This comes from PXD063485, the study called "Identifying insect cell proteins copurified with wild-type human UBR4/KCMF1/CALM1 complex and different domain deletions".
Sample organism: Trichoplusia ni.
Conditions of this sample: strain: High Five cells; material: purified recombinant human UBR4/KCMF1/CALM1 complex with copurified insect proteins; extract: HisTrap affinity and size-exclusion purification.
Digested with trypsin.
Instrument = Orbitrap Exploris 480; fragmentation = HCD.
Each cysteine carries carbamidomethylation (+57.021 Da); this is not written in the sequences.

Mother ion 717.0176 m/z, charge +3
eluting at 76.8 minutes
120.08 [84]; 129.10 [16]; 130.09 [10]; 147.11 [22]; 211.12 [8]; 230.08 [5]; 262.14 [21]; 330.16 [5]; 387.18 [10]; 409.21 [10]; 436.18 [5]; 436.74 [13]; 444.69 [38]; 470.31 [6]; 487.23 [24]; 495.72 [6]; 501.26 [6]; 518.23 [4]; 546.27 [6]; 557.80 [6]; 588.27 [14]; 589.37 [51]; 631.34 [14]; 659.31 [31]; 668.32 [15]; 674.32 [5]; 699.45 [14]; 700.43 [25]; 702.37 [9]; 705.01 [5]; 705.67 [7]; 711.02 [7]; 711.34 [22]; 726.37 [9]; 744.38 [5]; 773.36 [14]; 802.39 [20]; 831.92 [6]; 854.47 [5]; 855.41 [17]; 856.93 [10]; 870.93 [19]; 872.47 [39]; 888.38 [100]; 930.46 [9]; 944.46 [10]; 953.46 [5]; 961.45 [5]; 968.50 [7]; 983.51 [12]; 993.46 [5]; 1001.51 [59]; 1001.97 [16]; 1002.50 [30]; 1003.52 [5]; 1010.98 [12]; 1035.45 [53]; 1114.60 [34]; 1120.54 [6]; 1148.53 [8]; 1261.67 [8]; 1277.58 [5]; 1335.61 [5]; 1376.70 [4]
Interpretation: ARSGDTANDFIEGLRHFDK, 0.99
PTMs: none
Mass error: -1.8 ppm
Matched intensity: 77%
Cleavages seen: 14 of 18
From protein: Myosin-2 essential light chain isoform X1 (LOC113506308, A0A7E5WVS6)
Protein's organism: Trichoplusia ni
Neutral mass: 2148.031 Da
Annotation:
Imm-F 120.08
y1-H2O 129.10
y1-NH3 130.09
y1 147.11
b2-NH3 211.12
internal ND 230.08
y2 262.14
b7²⁺ 330.16
b8²⁺ 387.18
y3 409.21
b9-NH3²⁺ 436.18
y7²⁺ 436.74
b9²⁺ 444.69
b5 487.23
y8²⁺ 501.26
b10²⁺ 518.23
y4 546.27
y9²⁺ 557.80
b6 588.27
y10²⁺ 631.34
b7 659.31
y5 702.37
prec-H2O³⁺ 711.02
prec-NH3³⁺ 711.34
b8 773.36
b15²⁺ 802.39
y14²⁺ 831.92
y7-H2O 854.47
b16²⁺ 870.93
y7 872.47
b9 888.38
b17²⁺ 944.46
y17²⁺ 961.45
y8-H2O 983.51
b18-NH3²⁺ 993.46
y8 1001.51
b18²⁺ 1001.97
b10 1035.45
y9 1114.60
a11 1120.54
b11 1148.53
y10 1261.67
b12 1277.58
y11 1376.70